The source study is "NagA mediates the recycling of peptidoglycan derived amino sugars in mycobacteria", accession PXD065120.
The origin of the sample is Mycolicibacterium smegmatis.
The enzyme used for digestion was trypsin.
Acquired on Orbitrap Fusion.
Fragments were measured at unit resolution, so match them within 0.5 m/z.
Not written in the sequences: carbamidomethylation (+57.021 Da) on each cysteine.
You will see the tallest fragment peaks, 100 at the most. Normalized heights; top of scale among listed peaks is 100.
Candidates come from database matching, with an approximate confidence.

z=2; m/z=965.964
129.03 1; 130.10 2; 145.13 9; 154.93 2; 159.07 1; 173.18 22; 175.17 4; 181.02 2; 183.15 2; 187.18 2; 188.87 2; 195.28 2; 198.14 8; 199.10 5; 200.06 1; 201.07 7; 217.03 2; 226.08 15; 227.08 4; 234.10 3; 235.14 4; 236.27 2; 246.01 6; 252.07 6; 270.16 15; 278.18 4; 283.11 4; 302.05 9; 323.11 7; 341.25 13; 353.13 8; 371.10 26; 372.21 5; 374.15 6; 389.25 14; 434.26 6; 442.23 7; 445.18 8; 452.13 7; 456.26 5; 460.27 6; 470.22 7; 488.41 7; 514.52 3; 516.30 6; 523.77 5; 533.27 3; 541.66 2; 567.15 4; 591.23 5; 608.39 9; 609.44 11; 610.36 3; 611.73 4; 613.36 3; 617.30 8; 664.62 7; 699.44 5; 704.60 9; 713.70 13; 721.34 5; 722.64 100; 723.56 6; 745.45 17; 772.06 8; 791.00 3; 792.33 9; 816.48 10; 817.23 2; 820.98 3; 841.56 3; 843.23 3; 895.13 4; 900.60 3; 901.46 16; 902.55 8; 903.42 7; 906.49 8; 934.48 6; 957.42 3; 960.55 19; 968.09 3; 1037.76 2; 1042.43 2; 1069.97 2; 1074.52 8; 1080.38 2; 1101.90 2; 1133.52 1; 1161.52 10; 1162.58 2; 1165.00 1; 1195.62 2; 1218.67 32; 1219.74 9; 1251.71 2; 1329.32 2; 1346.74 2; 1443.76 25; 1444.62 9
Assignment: TAESVPQGSNGSAGATAAQAR - high
Modified residues: none
Monoisotopic mass: 1929.9140 Da
Share of listed intensity explained: 52%
Bonds covered: 15 of 20
Observed mass: 1929.913 Da
Order not fixed by the main ion series: T1-A2, P6-Q7, G11-S12, G14-A15, Q19-A20
Matched peaks: y1 (175.17), y3 (374.15), y4 (445.18), y5 (516.30), y6 (617.30), y8 (745.45), y9 (816.48), y11 (960.55), y12 (1074.52), y13 (1161.52), y14 (1218.67), y16 (1443.76), y16(2+) (722.64), y17(2+) (772.06), b2 (173.18), b3 (302.05), b4 (389.25), b5 (488.41), b4-H2O (371.10), b5-H2O (470.22), a2 (145.13), a5 (460.27), y13 M+1 (1162.58), y14 M+1 (1219.74), y16 M+1 (1444.62)